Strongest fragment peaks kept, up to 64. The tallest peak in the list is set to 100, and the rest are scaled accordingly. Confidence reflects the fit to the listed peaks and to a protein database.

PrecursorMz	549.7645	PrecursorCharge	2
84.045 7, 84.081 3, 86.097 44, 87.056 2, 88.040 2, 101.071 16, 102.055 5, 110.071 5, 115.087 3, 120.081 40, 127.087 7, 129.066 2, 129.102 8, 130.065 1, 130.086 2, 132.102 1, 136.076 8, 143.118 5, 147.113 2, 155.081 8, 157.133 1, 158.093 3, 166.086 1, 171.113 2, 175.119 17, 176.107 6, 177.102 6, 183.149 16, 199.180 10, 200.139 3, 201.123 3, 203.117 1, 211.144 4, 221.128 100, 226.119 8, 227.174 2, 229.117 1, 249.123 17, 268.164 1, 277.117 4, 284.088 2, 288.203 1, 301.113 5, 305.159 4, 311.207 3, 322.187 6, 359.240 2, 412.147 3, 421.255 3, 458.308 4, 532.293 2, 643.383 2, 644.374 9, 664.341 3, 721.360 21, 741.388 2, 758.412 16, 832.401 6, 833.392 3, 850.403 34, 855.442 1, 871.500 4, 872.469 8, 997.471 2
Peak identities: 84.05 [immonium E-H2O], 88.04 [immonium D], 101.07 [immonium Q], 102.06 [immonium E], 120.08 [immonium F], 158.09 [y1-NH3], 175.12 [y1], 221.13 [a2], 249.12 [b2], 277.12 [int(FE)], 301.11 [int(GDQ)], 305.16 [y2-NH3], 322.19 [y2], 421.26 [y3], 664.34 [y5], 721.36 [y6], 850.40 [y7], 997.47 [y8]
Assignment: TFEGDQVFR 0.99
Mods: none | Calculated mass: 1097.5142 Da | Explained intensity: 55% | Protein: Carboxypeptidase A1 (cpa5, Q6PHV5) | Organism: Danio rerio
Likely interfering peptide: AGPLNGEVALR [z=2] - 129.07 [b2], 226.12 [b3], 288.20 [y2], 359.24 [y3], 458.31 [y4], 644.37 [y6], 758.41 [y7], 871.50 [y8]

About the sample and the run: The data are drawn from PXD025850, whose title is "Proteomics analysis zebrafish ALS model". Source organism: Danio rerio. Conditions of this sample: material: whole larvae; time: 6 days post fertilization. Digestion protease: trypsin. Data acquired on Q Exactive.